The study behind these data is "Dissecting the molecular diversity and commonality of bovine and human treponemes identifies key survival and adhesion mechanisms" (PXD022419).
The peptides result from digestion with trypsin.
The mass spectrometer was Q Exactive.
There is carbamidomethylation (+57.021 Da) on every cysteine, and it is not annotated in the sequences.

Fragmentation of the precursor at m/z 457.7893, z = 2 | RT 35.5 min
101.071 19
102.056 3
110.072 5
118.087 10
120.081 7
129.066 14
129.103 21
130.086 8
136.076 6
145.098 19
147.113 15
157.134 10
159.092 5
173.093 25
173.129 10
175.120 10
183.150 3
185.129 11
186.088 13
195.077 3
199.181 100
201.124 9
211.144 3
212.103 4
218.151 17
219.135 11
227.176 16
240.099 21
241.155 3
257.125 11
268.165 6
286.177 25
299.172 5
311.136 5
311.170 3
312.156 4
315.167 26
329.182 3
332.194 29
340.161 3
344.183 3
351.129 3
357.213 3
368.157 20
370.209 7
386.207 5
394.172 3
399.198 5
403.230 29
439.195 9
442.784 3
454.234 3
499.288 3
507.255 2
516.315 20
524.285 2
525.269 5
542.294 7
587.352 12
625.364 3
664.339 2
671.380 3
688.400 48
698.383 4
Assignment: LITALANAK (99%)
Elemental formula: C41H75N11O12
Mass error: +4.8 ppm
Intensity explained: 68%
Bonds covered: 7 of 8
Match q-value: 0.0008
Source protein: Phosphomannomutase/phosphoglucomutase (HMPREF9195_00748, A0AA87TFE5)
Location: 408-416
Observed mass: 913.564 Da
Identified fragments:
129.103	y1-H2O
130.086	y1-NH3
145.098	int TA-CO
147.113	y1
157.134	int AL-CO
173.093	int TA
185.129	int AL
186.088	int AN
199.181	a2
201.124	y2-NH3
218.151	y2
227.176	b2
257.125	int ANA
268.165	int ITA-H2O
286.177	int ITA
299.172	int LAN
315.167	y3-NH3
332.194	y3
357.213	int TALA
370.209	int ALAN
386.207	y4-NH3
403.230	y4
499.288	y5-NH3
516.315	y5
587.352	y6
671.380	y7-NH3
688.400	y7